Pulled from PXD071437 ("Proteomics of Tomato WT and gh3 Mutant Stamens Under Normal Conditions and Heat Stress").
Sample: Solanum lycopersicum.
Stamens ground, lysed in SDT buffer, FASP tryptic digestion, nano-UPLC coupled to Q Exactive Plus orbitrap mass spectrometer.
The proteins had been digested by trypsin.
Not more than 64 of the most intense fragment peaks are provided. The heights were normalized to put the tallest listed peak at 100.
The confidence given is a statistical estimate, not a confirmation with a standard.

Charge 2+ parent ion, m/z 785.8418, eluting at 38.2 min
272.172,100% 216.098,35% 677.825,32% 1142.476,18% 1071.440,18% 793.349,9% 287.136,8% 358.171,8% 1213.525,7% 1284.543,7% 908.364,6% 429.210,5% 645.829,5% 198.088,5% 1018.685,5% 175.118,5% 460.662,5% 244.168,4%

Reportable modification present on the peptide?
The answer is no.

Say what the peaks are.
175.118 → y1
272.172 → y2
793.349 → y6
908.364 → y7
1071.440 → y8
1142.476 → y9
1213.525 → y10
1284.543 → y11
216.098 → b2
287.136 → b3
358.171 → b4
429.210 → b5
198.088 → b2-H2O

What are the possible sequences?
  NTAAAAYDYENDPR, 0.99

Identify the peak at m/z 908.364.
m/z 908.364 is assigned as y7, that is, the last 7 residues (DYENDPR), charge 1+.

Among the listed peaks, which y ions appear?
y1, y2, y6, y7, y8, y9, y10 and y11.

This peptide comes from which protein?
Transmembrane protein 33 homolog (LOC101256070, A0A3Q7FJW3), residues 13 to 26.

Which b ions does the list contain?
b2, b3, b4 and b5.